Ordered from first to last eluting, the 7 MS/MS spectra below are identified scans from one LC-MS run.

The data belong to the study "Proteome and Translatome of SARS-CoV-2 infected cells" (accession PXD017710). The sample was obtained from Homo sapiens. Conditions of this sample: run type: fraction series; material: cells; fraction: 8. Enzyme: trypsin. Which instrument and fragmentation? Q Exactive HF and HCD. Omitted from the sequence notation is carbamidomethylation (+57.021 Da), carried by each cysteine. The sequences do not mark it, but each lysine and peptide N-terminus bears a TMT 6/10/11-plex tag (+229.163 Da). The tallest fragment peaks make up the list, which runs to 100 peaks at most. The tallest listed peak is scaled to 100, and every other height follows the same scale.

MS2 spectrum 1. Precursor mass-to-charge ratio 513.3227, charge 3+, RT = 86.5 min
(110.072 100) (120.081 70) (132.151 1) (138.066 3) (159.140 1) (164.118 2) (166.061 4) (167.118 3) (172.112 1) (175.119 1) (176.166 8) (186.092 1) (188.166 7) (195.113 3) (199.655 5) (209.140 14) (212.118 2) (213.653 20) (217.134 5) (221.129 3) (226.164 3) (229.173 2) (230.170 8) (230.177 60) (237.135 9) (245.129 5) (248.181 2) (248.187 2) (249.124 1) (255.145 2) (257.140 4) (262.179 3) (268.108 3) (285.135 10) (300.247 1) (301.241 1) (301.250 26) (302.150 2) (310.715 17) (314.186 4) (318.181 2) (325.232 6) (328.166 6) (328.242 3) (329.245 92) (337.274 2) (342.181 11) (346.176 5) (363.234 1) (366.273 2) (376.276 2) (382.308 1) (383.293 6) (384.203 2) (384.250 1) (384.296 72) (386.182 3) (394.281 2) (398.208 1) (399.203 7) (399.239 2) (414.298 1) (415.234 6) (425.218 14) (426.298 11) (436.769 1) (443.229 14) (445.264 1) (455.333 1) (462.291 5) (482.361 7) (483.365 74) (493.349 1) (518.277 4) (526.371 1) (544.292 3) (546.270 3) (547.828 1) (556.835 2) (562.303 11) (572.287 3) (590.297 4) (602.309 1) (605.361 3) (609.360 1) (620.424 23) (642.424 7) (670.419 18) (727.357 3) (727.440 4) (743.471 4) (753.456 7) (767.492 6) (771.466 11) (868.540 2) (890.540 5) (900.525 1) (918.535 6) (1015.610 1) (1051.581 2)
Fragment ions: 120.081: F immonium, 230.170: cleaved tag, 301.241: a(1), 376.276: y(1), 426.298: b(2), 556.835: y(8)++, 605.361: y(9)++, 1015.610: y(7)
Peptide call: VPPPLPQFGK (confidence 85%); else none of these (confidence 15%)
Share of listed intensity explained: 11%

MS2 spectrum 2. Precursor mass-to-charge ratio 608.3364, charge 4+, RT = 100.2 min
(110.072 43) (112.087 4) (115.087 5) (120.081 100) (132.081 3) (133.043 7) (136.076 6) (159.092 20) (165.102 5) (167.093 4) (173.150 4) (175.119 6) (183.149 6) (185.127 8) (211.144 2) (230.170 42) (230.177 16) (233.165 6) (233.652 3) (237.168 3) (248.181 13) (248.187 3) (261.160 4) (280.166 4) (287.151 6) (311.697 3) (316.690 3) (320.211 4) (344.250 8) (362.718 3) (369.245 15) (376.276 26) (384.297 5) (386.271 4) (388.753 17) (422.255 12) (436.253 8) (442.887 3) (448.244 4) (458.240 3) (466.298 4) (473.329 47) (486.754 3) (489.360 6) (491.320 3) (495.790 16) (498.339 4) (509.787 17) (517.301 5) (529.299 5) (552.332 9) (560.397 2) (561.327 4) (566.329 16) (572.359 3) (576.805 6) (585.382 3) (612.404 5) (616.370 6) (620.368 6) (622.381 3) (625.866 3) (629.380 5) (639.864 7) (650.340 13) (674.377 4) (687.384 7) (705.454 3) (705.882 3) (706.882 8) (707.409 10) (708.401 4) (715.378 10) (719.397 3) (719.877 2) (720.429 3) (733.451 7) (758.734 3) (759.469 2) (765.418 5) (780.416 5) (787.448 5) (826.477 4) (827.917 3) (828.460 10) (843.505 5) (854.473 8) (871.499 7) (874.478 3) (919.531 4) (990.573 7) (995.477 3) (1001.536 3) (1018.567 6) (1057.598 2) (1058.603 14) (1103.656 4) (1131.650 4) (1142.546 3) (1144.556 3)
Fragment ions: 112.087: R-NH3 immonium, 120.081: F immonium, 133.043: C(cam) immonium, 230.170: cleaved tag, 233.165: internal-FL-CO, 233.652: b(2)-NH3++, 237.168: y(2)++, 261.160: internal-FL, 362.718: b(5)++, 376.276: y(1), 386.271: b(1), 388.753: y(4)++, 436.253: b(6)++, 466.298: b(2)-NH3, 473.329: y(2), 509.787: b(7)++, 566.329: b(8)++, 576.805: y(7)++, 612.404: y(3)-NH3, 639.864: b(9)++, 650.340: y(8)++, 706.882: y(9)++, 707.409: b(5)-NH3, 719.877: b(10)++, 759.469: y(4)-NH3, 780.416: y(10)++, 827.917: b(12)++, 843.505: a(6), 854.473: b(6)-NH3, 871.499: b(6), 990.573: a(7), 1001.536: b(7)-NH3, 1018.567: b(7), 1103.656: a(8), 1131.650: b(8)
Peptide call: RPPSGFFLFCSEFRPK (confidence 99%)
Share of listed intensity explained: 51%

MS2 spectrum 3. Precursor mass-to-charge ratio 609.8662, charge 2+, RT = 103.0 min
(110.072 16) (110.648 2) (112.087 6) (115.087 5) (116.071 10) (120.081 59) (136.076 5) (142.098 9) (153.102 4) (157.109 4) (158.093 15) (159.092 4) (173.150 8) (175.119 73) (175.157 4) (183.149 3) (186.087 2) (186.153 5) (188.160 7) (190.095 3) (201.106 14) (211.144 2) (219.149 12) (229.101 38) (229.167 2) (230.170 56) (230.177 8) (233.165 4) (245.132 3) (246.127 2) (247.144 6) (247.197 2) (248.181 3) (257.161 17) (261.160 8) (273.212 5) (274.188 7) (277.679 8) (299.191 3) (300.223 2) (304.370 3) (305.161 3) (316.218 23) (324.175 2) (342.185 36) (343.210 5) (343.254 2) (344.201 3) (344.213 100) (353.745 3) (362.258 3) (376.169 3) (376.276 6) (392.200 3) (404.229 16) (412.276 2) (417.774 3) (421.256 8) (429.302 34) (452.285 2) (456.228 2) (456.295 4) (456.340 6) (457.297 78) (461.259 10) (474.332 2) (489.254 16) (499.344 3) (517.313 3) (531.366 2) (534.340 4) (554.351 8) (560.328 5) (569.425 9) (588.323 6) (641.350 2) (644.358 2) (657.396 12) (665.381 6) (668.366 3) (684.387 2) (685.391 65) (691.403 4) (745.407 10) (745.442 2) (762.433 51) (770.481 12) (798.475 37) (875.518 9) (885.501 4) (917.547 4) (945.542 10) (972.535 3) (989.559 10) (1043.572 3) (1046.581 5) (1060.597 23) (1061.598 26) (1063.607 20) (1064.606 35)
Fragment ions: 112.087: R-NH3 immonium, 120.081: F immonium, 157.109: y(1)-H2O, 158.093: y(1)-NH3, 175.119: y(1), 183.149: internal-IP-CO, 201.106: internal-PM-CO, 211.144: internal-IP, 219.149: internal-FV-CO, 229.101: internal-PM, 230.170: cleaved tag, 233.165: internal-LF-CO, 245.132: internal-ML, 247.144: internal-FV, 257.161: y(2)-NH3, 261.160: internal-LF, 274.188: y(2), 316.218: a(1), 342.185: internal-IPM, 344.213: b(1), 392.200: internal-MLF, 404.229: y(3)-NH3, 421.256: y(3), 429.302: a(2), 457.297: b(2), 489.254: internal-PMLF, 517.313: y(4)-NH3, 534.340: y(4), 554.351: b(3), 588.323: internal-PMLFV, 657.396: a(4), 665.381: y(5), 668.366: b(4)-NH3, 685.391: b(4), 745.407: y(6)-NH3, 762.433: y(6), 770.481: a(5), 798.475: b(5), 875.518: y(7), 917.547: a(6), 945.542: b(6)
Peptide call: NIPMLFVR (confidence 99%)
Share of listed intensity explained: 72%

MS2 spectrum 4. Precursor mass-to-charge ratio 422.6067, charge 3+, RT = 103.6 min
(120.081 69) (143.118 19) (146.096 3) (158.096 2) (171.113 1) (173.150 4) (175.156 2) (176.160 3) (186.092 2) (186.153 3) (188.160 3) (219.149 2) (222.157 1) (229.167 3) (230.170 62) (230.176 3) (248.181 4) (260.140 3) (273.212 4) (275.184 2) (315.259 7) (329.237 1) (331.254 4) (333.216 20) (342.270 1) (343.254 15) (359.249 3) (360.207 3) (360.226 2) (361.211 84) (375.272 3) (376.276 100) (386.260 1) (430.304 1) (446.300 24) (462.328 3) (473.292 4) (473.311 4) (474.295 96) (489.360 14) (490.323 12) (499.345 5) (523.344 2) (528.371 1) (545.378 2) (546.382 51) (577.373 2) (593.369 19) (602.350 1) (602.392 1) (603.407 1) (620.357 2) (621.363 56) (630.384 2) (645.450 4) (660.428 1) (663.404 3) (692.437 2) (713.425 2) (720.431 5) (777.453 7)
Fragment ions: 120.081: F immonium, 143.118: internal-GI-CO, 171.113: internal-GI, 230.170: cleaved tag, 333.216: a(1), 359.249: y(1)-NH3, 360.226: internal-IFV, 361.211: b(1), 376.276: y(1), 446.300: a(2), 474.295: b(2), 489.360: y(2), 528.371: y(3)-H2O, 546.382: y(3), 593.369: a(3), 621.363: b(3), 645.450: y(4), 692.437: a(4), 720.431: b(4), 777.453: b(5)
Peptide call: MIFVGIK (confidence 99%)
Share of listed intensity explained: 84%

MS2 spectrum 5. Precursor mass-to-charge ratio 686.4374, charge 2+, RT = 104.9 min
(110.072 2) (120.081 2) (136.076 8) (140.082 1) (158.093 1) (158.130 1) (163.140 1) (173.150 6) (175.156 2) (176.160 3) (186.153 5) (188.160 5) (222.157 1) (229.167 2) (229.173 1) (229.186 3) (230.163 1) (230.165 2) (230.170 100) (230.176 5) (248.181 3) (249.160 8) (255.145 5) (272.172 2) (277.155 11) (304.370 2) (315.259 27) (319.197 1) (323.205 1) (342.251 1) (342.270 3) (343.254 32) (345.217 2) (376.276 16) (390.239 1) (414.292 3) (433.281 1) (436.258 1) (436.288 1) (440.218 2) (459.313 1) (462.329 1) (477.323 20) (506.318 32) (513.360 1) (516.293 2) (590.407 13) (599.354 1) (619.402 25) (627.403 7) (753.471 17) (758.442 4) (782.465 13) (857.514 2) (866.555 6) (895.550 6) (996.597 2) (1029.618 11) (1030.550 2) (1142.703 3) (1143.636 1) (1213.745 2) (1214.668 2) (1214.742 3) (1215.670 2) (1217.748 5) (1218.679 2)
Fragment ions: 136.076: Y immonium, 230.170: cleaved tag, 249.160: internal-YL-CO, 277.155: internal-YL, 315.259: a(1), 343.254: b(1), 376.276: y(1), 390.239: internal-LYL, 440.218: internal-YLY, 459.313: y(2)-H2O, 477.323: y(2), 506.318: b(2), 590.407: y(3), 619.402: b(3), 753.471: y(4), 782.465: b(4), 866.555: y(5), 895.550: b(5), 996.597: b(6), 1029.618: y(6)
Peptide call: IYLYLTK (confidence 99%)
Share of listed intensity explained: 76%

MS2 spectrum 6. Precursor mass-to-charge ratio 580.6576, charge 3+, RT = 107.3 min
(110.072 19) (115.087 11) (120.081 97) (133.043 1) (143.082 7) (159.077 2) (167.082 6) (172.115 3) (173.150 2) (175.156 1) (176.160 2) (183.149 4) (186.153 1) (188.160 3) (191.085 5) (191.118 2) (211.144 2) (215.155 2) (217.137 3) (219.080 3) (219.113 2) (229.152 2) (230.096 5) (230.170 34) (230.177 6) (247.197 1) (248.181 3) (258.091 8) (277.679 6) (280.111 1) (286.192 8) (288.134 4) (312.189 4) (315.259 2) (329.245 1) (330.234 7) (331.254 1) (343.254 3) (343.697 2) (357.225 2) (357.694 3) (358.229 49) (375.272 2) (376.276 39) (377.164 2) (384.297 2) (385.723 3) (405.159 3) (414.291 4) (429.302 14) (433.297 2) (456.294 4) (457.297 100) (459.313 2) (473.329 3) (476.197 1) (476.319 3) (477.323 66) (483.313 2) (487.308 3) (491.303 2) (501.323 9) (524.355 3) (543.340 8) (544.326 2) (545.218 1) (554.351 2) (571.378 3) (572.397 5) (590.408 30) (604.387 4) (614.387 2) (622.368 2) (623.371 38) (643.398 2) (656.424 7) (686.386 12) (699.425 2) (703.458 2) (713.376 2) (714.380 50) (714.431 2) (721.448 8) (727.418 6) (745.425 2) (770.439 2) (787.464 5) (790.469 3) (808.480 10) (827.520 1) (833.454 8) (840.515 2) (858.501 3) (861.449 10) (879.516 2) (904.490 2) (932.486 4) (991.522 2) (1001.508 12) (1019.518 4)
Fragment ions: 120.081: F immonium, 133.043: C(cam) immonium, 159.077: internal-AS, 191.085: internal-SM-CO, 191.118: internal-FA-CO, 219.080: internal-SM, 219.113: internal-FA, 230.096: internal-PC-CO, 230.170: cleaved tag, 258.091: internal-PC, 330.234: a(1), 358.229: b(1), 376.276: y(1), 405.159: internal-PCF, 429.302: a(2), 457.297: b(2), 459.313: y(2)-H2O, 476.197: internal-PCFA, 477.323: y(2), 554.351: b(3), 572.397: y(3)-H2O, 590.408: y(3), 686.386: a(4), 714.380: b(4), 721.448: y(4), 790.469: y(5)-H2O, 808.480: y(5), 833.454: a(5), 861.449: b(5), 879.516: y(6), 904.490: a(6), 932.486: b(6), 991.522: a(7), 1001.508: b(7)-H2O, 1019.518: b(7)
Peptide call: QVPCFASMLTK (confidence 99%)
Share of listed intensity explained: 70%

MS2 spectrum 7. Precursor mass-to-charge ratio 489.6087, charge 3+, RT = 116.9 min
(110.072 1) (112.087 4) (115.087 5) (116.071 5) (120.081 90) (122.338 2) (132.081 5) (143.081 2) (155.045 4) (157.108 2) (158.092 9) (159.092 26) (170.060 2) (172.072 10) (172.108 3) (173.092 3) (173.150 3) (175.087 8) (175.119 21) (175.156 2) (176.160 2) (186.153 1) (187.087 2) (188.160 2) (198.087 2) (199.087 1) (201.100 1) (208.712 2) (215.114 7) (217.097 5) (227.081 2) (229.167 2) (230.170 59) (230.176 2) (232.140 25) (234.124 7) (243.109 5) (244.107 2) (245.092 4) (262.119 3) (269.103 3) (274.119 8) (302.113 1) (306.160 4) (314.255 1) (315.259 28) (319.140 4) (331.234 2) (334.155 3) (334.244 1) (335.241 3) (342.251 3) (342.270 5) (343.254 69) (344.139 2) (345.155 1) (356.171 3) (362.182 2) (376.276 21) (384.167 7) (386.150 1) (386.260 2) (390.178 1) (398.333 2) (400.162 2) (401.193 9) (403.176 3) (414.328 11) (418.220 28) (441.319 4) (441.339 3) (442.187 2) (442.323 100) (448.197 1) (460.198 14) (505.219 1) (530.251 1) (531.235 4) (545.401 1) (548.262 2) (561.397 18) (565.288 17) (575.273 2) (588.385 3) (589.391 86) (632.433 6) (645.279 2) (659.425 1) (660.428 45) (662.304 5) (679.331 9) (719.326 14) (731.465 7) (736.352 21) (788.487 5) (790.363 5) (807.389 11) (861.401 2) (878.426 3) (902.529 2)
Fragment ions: 112.087: R-NH3 immonium, 115.087: internal-AA-CO, 120.081: F immonium, 143.081: internal-AA, 157.108: y(1)-H2O, 158.092: y(1)-NH3, 159.092: W immonium, 172.072: internal-GN, 175.119: y(1), 201.100: y(3)-NH3++, 215.114: y(2)-NH3, 230.170: cleaved tag, 232.140: y(2), 234.124: internal-NF-CO, 243.109: internal-AGN, 244.107: internal-WG, 262.119: internal-NF, 306.160: internal-FW-CO, 315.259: a(1), 319.140: internal-GNF, 334.155: internal-FW, 343.254: b(1), 390.178: internal-AGNF, 401.193: y(3)-NH3, 414.328: a(2), 418.220: y(3), 442.323: b(2), 448.197: internal-NFW, 505.219: internal-GNFW, 548.262: y(4)-NH3, 561.397: a(3), 565.288: y(4), 589.391: b(3), 632.433: a(4), 660.428: b(4), 662.304: y(5)-NH3, 679.331: y(5), 719.326: y(6)-NH3, 731.465: b(5), 736.352: y(6), 788.487: b(6), 790.363: y(7)-NH3, 807.389: y(7), 861.401: y(8)-NH3, 878.426: y(8), 902.529: b(7)
Peptide call: IVFAAGNFWGR (confidence 99%)
Share of listed intensity explained: 82%